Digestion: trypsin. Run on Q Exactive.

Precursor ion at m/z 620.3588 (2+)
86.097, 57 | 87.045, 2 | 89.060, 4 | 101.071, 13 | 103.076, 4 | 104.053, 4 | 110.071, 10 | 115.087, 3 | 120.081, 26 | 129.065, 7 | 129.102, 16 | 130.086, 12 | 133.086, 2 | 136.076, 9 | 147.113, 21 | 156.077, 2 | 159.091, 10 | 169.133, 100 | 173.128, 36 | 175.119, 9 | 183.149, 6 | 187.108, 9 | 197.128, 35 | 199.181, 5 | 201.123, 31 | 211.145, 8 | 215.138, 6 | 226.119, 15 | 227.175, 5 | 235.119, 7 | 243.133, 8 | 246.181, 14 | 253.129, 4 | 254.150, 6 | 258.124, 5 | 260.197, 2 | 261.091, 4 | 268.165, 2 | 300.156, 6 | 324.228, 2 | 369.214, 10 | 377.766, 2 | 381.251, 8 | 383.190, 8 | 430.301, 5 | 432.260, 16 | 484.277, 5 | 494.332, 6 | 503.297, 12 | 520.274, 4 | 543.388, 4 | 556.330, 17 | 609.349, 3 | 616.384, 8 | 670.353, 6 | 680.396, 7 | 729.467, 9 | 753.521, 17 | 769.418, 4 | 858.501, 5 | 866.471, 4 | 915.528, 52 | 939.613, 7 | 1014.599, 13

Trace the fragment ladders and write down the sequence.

Precursor (2+) at m/z 620.3588: neutral mass 1238.703 Da.

The y series is read from the C-terminus and starts from water plus a proton (19.018):
y1 147.113: +128.095 = K
y2 246.181: +99.068 = V
y3 432.260: +186.079 = W
y4 503.297: +71.037 = A
y5 616.384: +113.087 = L/I
y6 729.467: +113.083 = L/I
y7 858.501: +129.034 = E
y8 915.528: +57.027 = G
y9 1014.599: +99.071 = V
From the final y ion to the whole peptide (MH+): 225.11 = perhaps P + Q (order unknown)

From a start of one proton (1.007), the b ions read from the N-terminal end:
b(n) 129.065: +128.058 = perhaps Q, or A + G (order unknown)
b(n) 226.119: +97.054 = P

From these steps alone: [128.058]PVGELLAWVK. L is written for L/I.

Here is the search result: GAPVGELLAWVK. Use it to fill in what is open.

GA accounts for the 128.058 gap (calc. 128.059).
Peptide mass: 1238.702 Da (calculated).

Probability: 99%
Annotated peaks: 86.097 immonium L/I, 101.071 a2, 129.065 b2, 129.102 y1-H2O, 130.086 y1-NH3, 147.113 y1, 159.091 immonium W, 226.119 b3, 246.181 y2, 254.150 internal PVG, 268.165 internal APV, 300.156 internal GEL, 383.190 internal PVGE, 432.260 y3, 503.297 y4, 556.330 y10++, 616.384 y5, 729.467 y6, 858.501 y7, 915.528 y8, 1014.599 y9